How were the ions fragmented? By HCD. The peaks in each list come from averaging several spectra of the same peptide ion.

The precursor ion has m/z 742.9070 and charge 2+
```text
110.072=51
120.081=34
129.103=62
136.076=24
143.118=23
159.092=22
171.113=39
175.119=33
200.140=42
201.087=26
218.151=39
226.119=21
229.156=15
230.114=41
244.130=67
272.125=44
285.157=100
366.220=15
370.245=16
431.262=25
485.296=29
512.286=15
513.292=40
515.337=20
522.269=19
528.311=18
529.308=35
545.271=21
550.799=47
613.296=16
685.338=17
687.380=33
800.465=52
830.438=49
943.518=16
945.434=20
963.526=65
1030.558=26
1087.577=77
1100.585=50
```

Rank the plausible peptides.
VANLGSLGDQVNVKA [99%]

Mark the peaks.
143.118 [a2+], 171.113 [b2+], 200.140 [y2-H2O+], 218.151 [y2+], 285.157 [b3+], 431.262 [y4+], 830.438 [y8+], 943.518 [y9+], 1030.558 [y10+], 1087.577 [y11+]

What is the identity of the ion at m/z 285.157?
Peak m/z 285.157 -> b3+: the first 3 residues (VAN), charge 1+.

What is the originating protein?
Large ribosomal subunit protein bL9 (rplI, P0A7R1), residues 9 to 23.

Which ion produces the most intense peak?
mz=285.157; ion=b3+; description=the first 3 residues (VAN), charge 1+

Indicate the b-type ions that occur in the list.
b2 and b3.